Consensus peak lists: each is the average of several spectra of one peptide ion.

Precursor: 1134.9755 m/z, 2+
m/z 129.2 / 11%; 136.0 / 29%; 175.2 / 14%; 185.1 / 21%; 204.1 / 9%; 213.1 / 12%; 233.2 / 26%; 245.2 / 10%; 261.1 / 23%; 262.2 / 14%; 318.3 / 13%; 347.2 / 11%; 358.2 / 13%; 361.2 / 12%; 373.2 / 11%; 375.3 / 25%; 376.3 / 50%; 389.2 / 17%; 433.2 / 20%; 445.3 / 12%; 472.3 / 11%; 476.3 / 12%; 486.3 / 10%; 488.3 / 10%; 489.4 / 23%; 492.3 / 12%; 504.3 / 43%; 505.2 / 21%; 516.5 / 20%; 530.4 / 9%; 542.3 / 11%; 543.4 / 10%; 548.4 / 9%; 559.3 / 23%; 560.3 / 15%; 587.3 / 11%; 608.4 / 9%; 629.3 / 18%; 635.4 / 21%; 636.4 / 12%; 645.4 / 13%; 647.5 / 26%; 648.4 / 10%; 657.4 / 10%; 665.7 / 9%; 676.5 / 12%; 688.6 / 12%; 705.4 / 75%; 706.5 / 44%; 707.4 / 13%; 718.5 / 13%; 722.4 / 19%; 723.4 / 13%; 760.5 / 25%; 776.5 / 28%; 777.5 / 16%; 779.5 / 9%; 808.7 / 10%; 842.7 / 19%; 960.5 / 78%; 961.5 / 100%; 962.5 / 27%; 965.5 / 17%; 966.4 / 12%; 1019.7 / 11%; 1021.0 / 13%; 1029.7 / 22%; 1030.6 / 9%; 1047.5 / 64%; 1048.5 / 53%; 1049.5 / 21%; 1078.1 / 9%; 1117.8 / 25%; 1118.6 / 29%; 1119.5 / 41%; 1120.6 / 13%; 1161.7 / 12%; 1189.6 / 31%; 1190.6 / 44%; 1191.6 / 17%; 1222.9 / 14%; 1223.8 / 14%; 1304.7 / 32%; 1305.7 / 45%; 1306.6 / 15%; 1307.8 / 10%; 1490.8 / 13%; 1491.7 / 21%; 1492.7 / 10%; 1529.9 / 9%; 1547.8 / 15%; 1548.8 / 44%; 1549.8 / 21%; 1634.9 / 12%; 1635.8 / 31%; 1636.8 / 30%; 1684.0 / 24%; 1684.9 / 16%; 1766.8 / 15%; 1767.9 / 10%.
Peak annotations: 175.2 y1 +R, 361.2 y2 +W, 608.4 y4 +C[Carbamidomethyl]S, 705.4 y5 +P, 776.5 y6 +A, 960.5 y8 +PS, 1047.5 y9 +S, 1118.6 y10 +A, 1189.6 y11 +A, 1304.7 y12 +D, 1490.8 y13 +W, 1547.8 y14 +G, 1634.9 y15 +S, 213.1 b2 +DP, 376.3 b3 +Y, 433.2 b4 +G, 504.3 b5 +A, 635.4 b6 +M, 722.4 b7 +S, 779.5 b8 +G, 965.5 b9 +W, 358.2 b3-H2O, 486.3 b5-H2O, 185.1 a2, 476.3 a5, 706.5 y5 13C, 777.5 y6 13C, 966.4 b9 13C, 1048.5 y9 13C
Leading candidate: DPYGAMSGWDAASPSAPC[Carbamidomethyl]SWR 0.99
Mods: carbamidomethylation on C18
Molecular formula: C98H137N27O32S2
Calculated mass: 2267.9364 Da
Explained intensity: 38%
Backbone bonds with an ion: 17 of 20
Residues whose order the peaks leave open: D1-P2, P14-S15, C18-S19

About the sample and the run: Species sampled: Zea mays. Acquired with HCD fragmentation. Fragment masses are of low resolution, good to about 0.5 m/z.